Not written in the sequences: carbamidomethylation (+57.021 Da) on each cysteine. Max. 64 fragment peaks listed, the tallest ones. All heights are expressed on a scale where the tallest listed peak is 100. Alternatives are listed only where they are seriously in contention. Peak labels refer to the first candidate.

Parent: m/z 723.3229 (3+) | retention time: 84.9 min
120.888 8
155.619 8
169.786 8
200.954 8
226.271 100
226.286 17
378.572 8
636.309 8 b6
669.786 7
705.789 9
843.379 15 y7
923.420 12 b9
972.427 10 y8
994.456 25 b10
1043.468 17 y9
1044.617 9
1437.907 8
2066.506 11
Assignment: NLDHGVTGEAMAESFDAFEK (prob. 0.90)
Monoisotopic mass: 2166.9528 Da | Precursor mass error: -2.7 ppm | Backbone bonds with an ion: 6 of 19 | Protein's organism: Chlamydomonas reinhardtii | Order taken from the database: N1-V6, T7-E9, S14-K20

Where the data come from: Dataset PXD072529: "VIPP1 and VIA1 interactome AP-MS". Organisms in this study: Synechocystis sp. PCC 6803 and Chlamydomonas reinhardtii. The sample: extract: co-immunoprecipitation eluate, in-gel trypsin digest. The proteins were cleaved with trypsin. MS/MS fragmentation: HCD.